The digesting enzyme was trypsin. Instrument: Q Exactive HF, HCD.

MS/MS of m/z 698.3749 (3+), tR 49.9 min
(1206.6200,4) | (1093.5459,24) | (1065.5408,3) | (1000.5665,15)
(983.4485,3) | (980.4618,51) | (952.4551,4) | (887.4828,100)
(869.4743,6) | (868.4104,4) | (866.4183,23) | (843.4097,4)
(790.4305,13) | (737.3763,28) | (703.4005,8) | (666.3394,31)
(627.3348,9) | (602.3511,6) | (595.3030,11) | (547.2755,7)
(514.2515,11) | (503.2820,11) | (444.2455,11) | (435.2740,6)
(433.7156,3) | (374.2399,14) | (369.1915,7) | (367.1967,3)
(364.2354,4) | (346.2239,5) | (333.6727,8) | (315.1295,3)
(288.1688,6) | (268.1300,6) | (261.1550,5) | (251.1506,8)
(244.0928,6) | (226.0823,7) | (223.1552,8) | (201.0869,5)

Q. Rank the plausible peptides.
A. HILAC(+57.02)AAENIIPSTVELGGK
Chance of being right: 99%

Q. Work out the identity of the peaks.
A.
internal-AE 201.0869
a2 223.1552
internal-EN-H2O 226.0823
internal-EN 244.0928
b2 251.1506
y3 261.1550
internal-AEN 315.1295
b6(2+) 333.6727
b3-H2O 346.2239
b3 364.2354
b7(2+) 369.1915
y4 374.2399
b8(2+) 433.7156
b4 435.2740
y9(2+) 444.2455
y5 503.2820
internal-PSTVE 514.2515
b10(2+) 547.2755
b5 595.3030
y6 602.3511
internal-PSTVEL 627.3348
b6 666.3394
y7 703.4005
b7 737.3763
y8 790.4305
b8 866.4183
y9-H2O 869.4743
y9 887.4828
b9 980.4618
y10 1000.5665
b10 1093.5459
b11 1206.6200

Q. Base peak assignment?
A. m/z 887.4828 is y9: the last 9 residues (PSTVELGGK), charge 1+.

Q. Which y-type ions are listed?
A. y3, y4, y5, y6, y7, y8, y9 and y10.

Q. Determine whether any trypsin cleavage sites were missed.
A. It has none.